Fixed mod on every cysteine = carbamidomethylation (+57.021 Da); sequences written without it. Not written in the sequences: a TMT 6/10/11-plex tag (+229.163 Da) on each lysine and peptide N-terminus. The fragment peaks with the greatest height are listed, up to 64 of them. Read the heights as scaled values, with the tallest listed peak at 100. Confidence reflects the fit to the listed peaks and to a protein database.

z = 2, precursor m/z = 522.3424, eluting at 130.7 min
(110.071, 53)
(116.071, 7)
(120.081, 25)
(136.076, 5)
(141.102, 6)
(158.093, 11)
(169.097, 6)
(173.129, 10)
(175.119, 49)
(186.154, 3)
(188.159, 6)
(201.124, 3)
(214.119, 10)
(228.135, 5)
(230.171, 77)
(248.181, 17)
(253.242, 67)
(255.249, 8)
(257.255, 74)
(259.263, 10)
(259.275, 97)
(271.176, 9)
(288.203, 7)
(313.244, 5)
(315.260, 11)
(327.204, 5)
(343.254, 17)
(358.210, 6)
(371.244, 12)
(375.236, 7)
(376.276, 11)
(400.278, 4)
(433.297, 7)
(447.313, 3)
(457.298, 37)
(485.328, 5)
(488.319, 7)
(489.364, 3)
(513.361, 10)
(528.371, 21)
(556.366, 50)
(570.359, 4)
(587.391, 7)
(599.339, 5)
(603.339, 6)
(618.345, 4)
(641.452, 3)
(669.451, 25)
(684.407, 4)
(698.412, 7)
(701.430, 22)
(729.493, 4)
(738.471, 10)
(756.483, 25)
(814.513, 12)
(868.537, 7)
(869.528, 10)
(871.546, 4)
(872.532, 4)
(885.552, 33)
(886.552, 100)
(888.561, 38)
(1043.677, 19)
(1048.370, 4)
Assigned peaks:
175.12: y1 +R
288.20: y2 +L
375.24: y3 +S
488.32: y4 +L
587.39: y5 +V
701.43: y6 +N
343.25: b1 +L
457.30: b2 +N
556.37: b3 +V
669.45: b4 +L
756.48: b5 +S
158.09: y1-17
271.18: y2-17
358.21: y3-17
570.36: y5-17
684.41: y6-17
738.47: b5-18
315.26: a1
528.37: a3
641.45: a4
1043.68: prec
327.20: internal NVL
230.17: intact tag
Proposed sequence: LNVLSLR
Assignment confidence: firm, 99%
Modifications: only the fixed ones | Precursor mass error: +0.1 ppm | Explained intensity: 38% | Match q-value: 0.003 | Protein: Protein scribble (MGAL_10B085492, A0A8B6F0T3) | Position in protein: 123-129 | Taxon: Mytilus galloprovincialis | Measured neutral mass: 1042.670 Da | Order taken from the database: none

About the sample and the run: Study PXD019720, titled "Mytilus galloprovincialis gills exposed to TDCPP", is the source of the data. The sample is from Mytilus galloprovincialis. Sample details: run type: fraction series; material: gills; mixed conditions: control, solvent control (acetone) and TDCPP 10 µg/L at 7 and 28 days; extract: high pH reversed-phase peptide fraction; fraction: fraction 8. Cleavage enzyme: trypsin. Instrument of acquisition: LTQ Orbitrap Elite.